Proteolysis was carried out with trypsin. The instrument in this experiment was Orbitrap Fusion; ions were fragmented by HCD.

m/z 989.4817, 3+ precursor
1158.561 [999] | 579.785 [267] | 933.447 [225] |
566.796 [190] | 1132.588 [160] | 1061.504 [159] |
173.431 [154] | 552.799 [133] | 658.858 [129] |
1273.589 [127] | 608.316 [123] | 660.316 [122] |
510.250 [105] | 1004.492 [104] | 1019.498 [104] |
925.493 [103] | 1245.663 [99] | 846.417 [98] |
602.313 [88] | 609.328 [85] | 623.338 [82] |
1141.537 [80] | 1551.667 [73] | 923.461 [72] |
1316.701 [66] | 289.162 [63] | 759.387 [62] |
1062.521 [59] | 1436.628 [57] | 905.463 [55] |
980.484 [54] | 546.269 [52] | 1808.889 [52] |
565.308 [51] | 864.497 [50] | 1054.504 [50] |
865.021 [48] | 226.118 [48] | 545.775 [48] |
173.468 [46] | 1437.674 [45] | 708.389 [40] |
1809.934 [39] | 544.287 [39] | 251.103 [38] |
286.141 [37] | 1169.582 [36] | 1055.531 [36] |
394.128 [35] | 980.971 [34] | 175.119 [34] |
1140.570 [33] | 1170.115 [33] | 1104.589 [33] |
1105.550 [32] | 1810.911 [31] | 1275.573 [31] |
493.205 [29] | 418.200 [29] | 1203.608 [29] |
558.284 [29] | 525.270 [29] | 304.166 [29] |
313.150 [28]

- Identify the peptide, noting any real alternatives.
  IKDNHPEANIIAVDYDPGASSVNQENR
Assignment confidence: almost certain

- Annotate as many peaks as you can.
  y1 at 175.119, internal AVD at 286.141, y2 at 289.162, internal DYD at 394.128, y3 at 418.200, b9++ at 510.250, internal PEANI at 525.270, y4 at 546.269, b10-NH3++ at 558.284, b10++ at 566.796, y11++ at 579.785, b5 at 608.316, b11++ at 623.338, b12++ at 658.858, y5 at 660.316, b13++ at 708.389, y6 at 759.387, y7 at 846.417, b8 at 905.463, y8 at 933.447, y9 at 1004.492, b9 at 1019.498, y10 at 1061.504, a10 at 1104.589, b10 at 1132.588, y11-H2O at 1140.570, y11-NH3 at 1141.537, y11 at 1158.561, b11 at 1245.663, y12 at 1273.589, b12 at 1316.701, y13 at 1436.628, y14 at 1551.667, b16 at 1808.889